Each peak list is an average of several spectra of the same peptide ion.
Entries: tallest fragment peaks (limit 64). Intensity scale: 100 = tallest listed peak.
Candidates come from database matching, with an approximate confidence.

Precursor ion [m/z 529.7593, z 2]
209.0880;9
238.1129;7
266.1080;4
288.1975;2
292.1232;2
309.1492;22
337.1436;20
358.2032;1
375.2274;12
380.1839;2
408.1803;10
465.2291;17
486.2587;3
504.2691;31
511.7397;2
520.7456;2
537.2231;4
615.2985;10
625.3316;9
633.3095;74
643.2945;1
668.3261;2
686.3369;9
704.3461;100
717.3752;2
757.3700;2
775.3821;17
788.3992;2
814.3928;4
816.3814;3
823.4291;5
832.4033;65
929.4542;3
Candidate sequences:
1. EPGAAEESIR (99%)
Modifications: none
Intensity explained: 87%
Order not fixed by the main ion series: I9-R10
Fragment assignments: y(2) +IR at 288.20; y(3) +S at 375.23; y(4) +E at 504.27; y(5) +E at 633.31; y(6) +A at 704.35; y(7) +A at 775.38; y(8) +G at 832.40; y(9) +P at 929.45; y(9)²⁺ at 465.23; y(3)-NH3 at 358.20; y(4)-H2O at 486.26; y(5)-H2O at 615.30; y(6)-H2O at 686.34; y(7)-H2O at 757.37; y(8)-H2O at 814.39; b(2)-H2O at 209.09; b(3)-H2O at 266.11; b(4)-H2O at 337.14; b(5)-H2O at 408.18; b(6)-H2O at 537.22; p-H2O²⁺ at 520.75

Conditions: Taxon: Zea mays. The experiment used CID for fragmentation.